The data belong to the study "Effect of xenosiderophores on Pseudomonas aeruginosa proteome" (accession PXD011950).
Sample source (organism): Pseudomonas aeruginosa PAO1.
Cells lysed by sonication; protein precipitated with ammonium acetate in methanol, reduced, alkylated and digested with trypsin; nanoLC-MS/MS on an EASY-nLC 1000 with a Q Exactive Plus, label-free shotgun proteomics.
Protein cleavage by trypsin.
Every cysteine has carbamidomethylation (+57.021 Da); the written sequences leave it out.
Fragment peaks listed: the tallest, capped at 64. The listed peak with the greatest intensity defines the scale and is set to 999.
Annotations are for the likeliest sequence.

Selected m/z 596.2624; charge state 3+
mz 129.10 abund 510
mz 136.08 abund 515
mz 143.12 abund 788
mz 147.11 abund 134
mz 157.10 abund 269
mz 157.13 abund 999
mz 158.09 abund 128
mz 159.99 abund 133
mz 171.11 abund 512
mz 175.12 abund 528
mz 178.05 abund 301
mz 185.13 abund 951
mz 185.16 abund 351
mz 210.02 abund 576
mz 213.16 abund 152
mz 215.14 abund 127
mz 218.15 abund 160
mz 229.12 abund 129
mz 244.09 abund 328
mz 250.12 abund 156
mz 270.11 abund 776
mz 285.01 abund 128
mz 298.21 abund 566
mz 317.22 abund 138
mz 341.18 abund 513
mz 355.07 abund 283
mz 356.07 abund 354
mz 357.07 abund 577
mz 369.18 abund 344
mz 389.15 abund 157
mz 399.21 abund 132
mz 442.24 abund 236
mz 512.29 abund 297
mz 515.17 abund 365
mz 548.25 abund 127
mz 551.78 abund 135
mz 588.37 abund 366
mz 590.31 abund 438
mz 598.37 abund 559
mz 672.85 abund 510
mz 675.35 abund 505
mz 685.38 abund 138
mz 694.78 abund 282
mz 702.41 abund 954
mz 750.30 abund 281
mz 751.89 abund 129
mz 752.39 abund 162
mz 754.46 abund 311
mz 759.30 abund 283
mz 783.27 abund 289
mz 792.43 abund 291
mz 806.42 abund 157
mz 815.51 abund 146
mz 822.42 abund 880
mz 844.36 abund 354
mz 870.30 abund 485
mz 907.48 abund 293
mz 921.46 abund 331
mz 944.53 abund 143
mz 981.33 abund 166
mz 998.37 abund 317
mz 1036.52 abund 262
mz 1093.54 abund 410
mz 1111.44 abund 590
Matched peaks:
mz,ion
515.17,y4
783.27,y6
870.30,y7
998.37,y8
1111.44,y9
694.78,y11^2+
759.30,y12^2+
844.36,y14^2+
157.10,b2
981.33,y8-NH3
750.30,y12-H2O^2+
129.10,a2
136.08,Y immonium
Best match: VGLENYLQSHMHEDD, probability 99%
Mods: none; Theoretical neutral mass: 1785.7628 Da; Precursor error: +1.4 ppm; Matched intensity: 21%; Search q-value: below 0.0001; From protein: Bacterioferritin BfrB (bfrB, Q9HY79); Residues: 144-158; Taxon: Pseudomonas aeruginosa; Precursor neutral mass: 1785.765 Da; Residues whose order the peaks leave open: N5-Y6, H10-M11, H12-D15
Another precursor seems to contribute: AILVESNDELNSLAVAK [z=3] - y1 147.11, b2 185.13, y2 218.15, b3 298.21, y3 317.22, y6 588.37, y7 702.41